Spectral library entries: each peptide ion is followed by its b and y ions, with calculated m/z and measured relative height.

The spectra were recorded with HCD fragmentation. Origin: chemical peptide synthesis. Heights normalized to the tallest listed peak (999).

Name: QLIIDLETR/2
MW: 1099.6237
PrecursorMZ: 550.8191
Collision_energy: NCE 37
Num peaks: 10
175.1190 270 y(1)
242.1499 264 b(2)
276.1666 317 y(2)
355.2340 134 b(3)
405.2092 146 y(3)
518.2933 846 y(4)
633.3203 971 y(5)
746.4043 999 y(6)
859.4883 922 y(7)
972.5724 103 y(8)

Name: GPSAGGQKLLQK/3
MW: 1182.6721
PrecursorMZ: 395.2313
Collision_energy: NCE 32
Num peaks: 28
147.1128 707 y(1)
155.0815 896 b(2)
242.1135 163 b(3)
251.1734 16 y(4)²⁺
275.1714 353 y(2)
313.1506 53 b(4)
315.2209 34 y(5)²⁺
342.1772 9 b(8)²⁺
370.1721 21 b(5)
379.2502 30 y(6)²⁺
388.2554 456 y(3)
407.7609 173 y(7)²⁺
427.1936 12 b(6)
436.2716 999 y(8)²⁺
455.2613 12 b(10)²⁺
471.7902 566 y(9)²⁺
501.3395 518 y(4)
515.3062 935 y(10)²⁺
555.2521 9 b(7)
563.8326 19 y(11)²⁺
629.4344 363 y(5)
683.3471 23 b(8)
757.4930 58 y(6)
814.5145 134 y(7)
871.5359 493 y(8)
909.5153 9 b(10)
942.5731 41 y(9)
1029.6051 9 y(10)

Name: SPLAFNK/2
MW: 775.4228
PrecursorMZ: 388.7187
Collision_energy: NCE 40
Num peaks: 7
147.1128 999 y(1)
185.0921 312 b(2)
240.1343 161 y(4)²⁺
261.1557 549 y(2)
408.2242 352 y(3)
479.2613 386 y(4)
592.3453 184 y(5)

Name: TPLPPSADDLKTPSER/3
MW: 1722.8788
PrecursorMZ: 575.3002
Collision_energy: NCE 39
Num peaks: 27
175.1190 425 y(1)
199.1077 619 b(2)
244.6268 55 y(4)²⁺
295.1506 18 y(5)²⁺
304.1616 33 y(2)
312.1918 184 b(3)
359.1981 47 y(6)²⁺
391.1936 59 y(3)
409.2445 44 b(4)
415.7402 70 y(7)²⁺
473.2536 44 y(8)²⁺
488.2463 938 y(4)
506.2973 40 b(5)
566.2856 109 y(10)²⁺
589.2940 763 y(5)
609.8017 225 y(11)²⁺
658.3281 722 y(12)²⁺
706.8544 999 y(13)²⁺
717.3890 433 y(6)
763.3965 23 y(14)²⁺
779.3934 23 b(8)
830.4730 303 y(7)
945.5000 211 y(8)
1060.5270 146 y(9)
1131.5641 114 y(10)
1218.5961 238 y(11)
1315.6488 311 y(12)

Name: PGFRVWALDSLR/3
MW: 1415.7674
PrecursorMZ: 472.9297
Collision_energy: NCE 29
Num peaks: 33
155.0815 79 b(2)
175.1190 100 y(1)
188.1212 4 y(3)²⁺
229.6292 44 b(4)²⁺
245.6346 9 y(4)²⁺
279.1634 36 b(5)²⁺
288.2030 28 y(2)
302.1767 77 y(5)²⁺
337.6952 9 y(6)²⁺
372.2030 224 b(6)²⁺
375.2350 332 y(3)
407.7216 368 b(7)²⁺
430.7349 5 y(7)²⁺
458.2510 28 b(4)
464.2636 60 b(8)²⁺
480.2691 2 y(8)²⁺
490.2620 471 y(4)
521.7771 77 b(9)²⁺
557.3195 42 b(5)
558.3196 33 y(9)²⁺
565.2931 14 b(10)²⁺
603.3461 200 y(5)
621.8351 1 b(11)²⁺
631.8538 185 y(10)²⁺
660.3646 999 y(11)²⁺
674.3832 134 y(6)
743.3987 38 b(6)
814.4359 117 b(7)
860.4625 20 y(7)
927.5200 6 b(8)
959.5309 9 y(8)
1042.5469 3 b(9)
1129.5789 4 b(10)

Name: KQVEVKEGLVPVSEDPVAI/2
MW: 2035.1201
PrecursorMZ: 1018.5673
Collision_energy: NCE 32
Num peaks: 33
132.1019 18 y(1)
203.1390 97 y(2)
257.1608 61 b(2)
302.2074 46 y(3)
356.2292 150 b(3)
399.2602 755 y(4)
485.2718 138 b(4)
514.2871 102 y(5)
555.8295 31 b(10)²⁺
584.3402 320 b(5)
604.3559 79 b(11)²⁺
643.3297 17 y(6)
653.8901 81 b(12)²⁺
697.4061 58 b(13)²⁺
712.4352 125 b(6)
730.3618 35 y(7)
761.9274 55 b(14)²⁺
819.4409 557 b(15)²⁺
829.4302 13 y(8)
841.4778 81 b(7)
867.9673 158 b(16)²⁺
898.4993 56 b(8)
917.5015 138 b(17)²⁺
926.4829 432 y(9)
953.0200 98 b(18)²⁺
1011.5833 244 b(9)
1025.5514 39 y(10)
1110.6517 999 b(10)
1207.7045 54 b(11)
1306.7729 96 b(12)
1393.8049 15 b(13)
1522.8475 17 b(14)
1637.8745 34 b(15)

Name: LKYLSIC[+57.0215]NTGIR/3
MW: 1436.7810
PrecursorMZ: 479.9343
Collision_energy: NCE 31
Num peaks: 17
175.1190 270 y(1)
242.1863 173 b(2)
288.2030 78 y(2)
345.2245 580 y(3)
360.6765 196 y(6)²⁺
405.2496 162 b(3)
417.2185 48 y(7)²⁺
446.2722 517 y(4)
518.3337 84 b(4)
560.3151 999 y(5)
605.3657 357 b(5)
662.8557 187 y(11)²⁺
718.4498 138 b(6)
720.3458 987 y(6)
833.4298 54 y(7)
920.4619 142 y(8)
1033.5459 46 y(9)

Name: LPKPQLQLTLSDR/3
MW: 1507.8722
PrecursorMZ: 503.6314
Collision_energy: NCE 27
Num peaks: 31
175.1190 133 y(1)
211.1441 54 b(2)
245.6346 35 y(4)²⁺
282.6788 30 b(5)²⁺
290.1459 41 y(2)
296.1585 71 y(5)²⁺
339.2209 48 b(6)²⁺
352.7005 40 y(6)²⁺
377.1779 372 y(3)
403.2502 219 b(7)²⁺
416.7298 19 y(7)²⁺
459.7922 116 b(8)²⁺
473.2718 8 y(8)²⁺
490.2620 521 y(4)
510.3160 56 b(9)²⁺
564.3504 129 b(5)
566.8581 4 b(10)²⁺
585.8275 400 y(10)²⁺
591.3097 946 y(5)
649.8750 338 y(11)²⁺
667.8876 9 b(12)²⁺
677.4344 137 b(6)
698.4014 999 y(12)²⁺
704.3937 629 y(6)
805.4930 184 b(7)
832.4523 110 y(7)
918.5771 53 b(8)
945.5364 27 y(8)
1019.6248 18 b(9)
1073.5950 8 y(9)
1170.6477 137 y(10)

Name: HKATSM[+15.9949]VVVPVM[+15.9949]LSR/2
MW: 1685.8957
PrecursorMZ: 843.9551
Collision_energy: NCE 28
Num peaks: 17
175.1190 197 y(1)
266.1612 999 b(2)
337.1983 312 b(3)
438.2459 135 b(4)
672.3134 131 b(6)
718.3916 705 y(6)
771.3818 145 b(7)
775.4257 385 y(14)²⁺
817.4600 266 y(7)
870.4502 114 b(8)
916.5284 335 y(8)
969.5186 352 b(9)
1015.5969 166 y(9)
1162.6323 110 y(10)
1249.6643 152 y(11)
1350.7119 194 y(12)
1421.7491 554 y(13)

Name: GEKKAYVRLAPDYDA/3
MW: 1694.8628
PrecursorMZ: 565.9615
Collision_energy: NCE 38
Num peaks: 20
187.0713 248 b(2)
205.0819 561 y(2)
315.1663 49 b(3)
368.1452 14 y(3)
443.2613 96 b(4)
466.7693 95 b(8)²⁺
514.2984 159 b(5)
523.3113 67 b(9)²⁺
558.8298 597 b(10)²⁺
580.2249 10 y(5)
607.3562 37 b(11)²⁺
664.8697 999 b(12)²⁺
677.3617 34 b(6)
746.4014 103 b(13)²⁺
776.4301 24 b(7)
803.9149 62 b(14)²⁺
932.5312 27 b(8)
1045.6152 13 b(9)
1116.6523 76 b(10)
1328.7321 49 b(12)